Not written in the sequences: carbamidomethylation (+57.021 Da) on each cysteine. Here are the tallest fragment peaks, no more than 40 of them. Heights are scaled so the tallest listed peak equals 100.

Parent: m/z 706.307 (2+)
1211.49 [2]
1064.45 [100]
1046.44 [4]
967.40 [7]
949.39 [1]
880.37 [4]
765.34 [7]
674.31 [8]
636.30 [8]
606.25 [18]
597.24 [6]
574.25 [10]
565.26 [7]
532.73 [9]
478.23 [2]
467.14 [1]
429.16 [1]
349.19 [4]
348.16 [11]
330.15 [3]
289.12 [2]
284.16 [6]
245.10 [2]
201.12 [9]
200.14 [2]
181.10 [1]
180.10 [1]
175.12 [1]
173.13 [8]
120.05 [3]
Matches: {"SLM[+15.9949]PSDEASESSR": 0.99}
PTMs: oxidation on M3 | Chemical formula: C54H90N16O26S | Calculated mass: 1410.5933 Da | Matched intensity: 96% | Cleavages seen: 10 of 12 | Measured neutral mass: 1410.599 Da | Stretches of unproven order: S1-L2
Fragment annotation: a2 (173.13); y1 (175.12); b2 (201.12); int. M[+15.9949]P (245.10); b3-CH4SO (284.16); b3-H2O (330.15); b3 (348.16); y3 (349.19); int. PSDE (429.16); y4 (478.23); y10++ (532.73); y5 (565.26); y11-CH4SO++ (574.25); y11-H2O++ (597.24); y11++ (606.25); y6 (636.30); parent-CH4SO++ (674.31); y7 (765.34); y8 (880.37); y9-H2O (949.39); y9 (967.40); y10-H2O (1046.44); y10 (1064.45); y11 (1211.49)

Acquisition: Origin (species): Homo sapiens. Fragmentation: HCD.